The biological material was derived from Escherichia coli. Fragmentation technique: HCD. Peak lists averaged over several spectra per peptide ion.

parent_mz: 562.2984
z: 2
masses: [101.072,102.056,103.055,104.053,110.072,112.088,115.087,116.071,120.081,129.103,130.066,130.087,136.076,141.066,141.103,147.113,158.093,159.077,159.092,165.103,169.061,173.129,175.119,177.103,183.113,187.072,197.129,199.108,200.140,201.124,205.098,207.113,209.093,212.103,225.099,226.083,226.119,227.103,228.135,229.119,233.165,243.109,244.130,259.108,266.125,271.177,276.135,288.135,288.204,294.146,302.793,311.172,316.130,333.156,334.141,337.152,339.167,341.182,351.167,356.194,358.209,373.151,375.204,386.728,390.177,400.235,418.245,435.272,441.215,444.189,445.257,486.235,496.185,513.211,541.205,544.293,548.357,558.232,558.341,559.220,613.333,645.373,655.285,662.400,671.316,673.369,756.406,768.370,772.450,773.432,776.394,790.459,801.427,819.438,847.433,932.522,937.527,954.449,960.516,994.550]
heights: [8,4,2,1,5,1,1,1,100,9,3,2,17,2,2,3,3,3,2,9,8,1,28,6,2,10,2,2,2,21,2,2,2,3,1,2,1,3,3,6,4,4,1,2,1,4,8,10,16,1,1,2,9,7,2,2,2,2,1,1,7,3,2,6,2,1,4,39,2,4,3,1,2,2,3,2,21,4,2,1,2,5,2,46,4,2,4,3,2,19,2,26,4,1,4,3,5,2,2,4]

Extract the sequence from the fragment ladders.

The precursor ion (m/z 562.2984, charge 2+) has a neutral mass of 1122.582 Da.

We read the y series from the C-terminus, starting from water plus a proton (19.018):
y1 175.119: +156.101 = R
y2 288.204: +113.085 = L/I
y3 435.272: +147.068 = F
y4 548.357: +113.085 = L/I
y5 662.400: +114.043 = N
y6 790.459: +128.059 = Q
y7 937.527: +147.068 = F
y8 994.550: +57.023 = G
Remainder from the last y ion to MH+: 129.04 = E

b ladder, read from the N-terminal end, beginning with a proton (1.007):
b 187.072: +186.065 = tentatively W, or A + D, or E + G, order unknown
b 334.141: +147.069 = F

Record: peptide EGFQNIFLR, matched; mass 1122.582 Da, calculated. The mass differences alone cannot distinguish L from I.

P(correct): 0.99
Annotation: imm Q 101.072, a(1) 102.056, imm R-17 112.088, imm F 120.081, y(1)-17 158.093, a(2) 159.077, b(2)-18 169.061, y(1) 175.119, internal GF-28 177.103, b(2) 187.072, internal NI-28 200.140, internal GF 205.098, internal NI 228.135, internal QN 243.109, y(2)-17 271.177, internal FQ 276.135, y(2) 288.204, b(3)-18 316.130, internal GFQ 333.156, b(3) 334.141, internal QNI 356.194, internal NIF 375.204, internal FQN 390.177, y(3)-17 418.245, y(3) 435.272, b(4)-18 444.189, y(4) 548.357, b(5)-18 558.232, b(5)-17 559.220, y(5)-17 645.373, y(5) 662.400, b(6)-18 671.316, y(6)-17 773.432, y(6) 790.459, y(7) 937.527, y(8) 994.550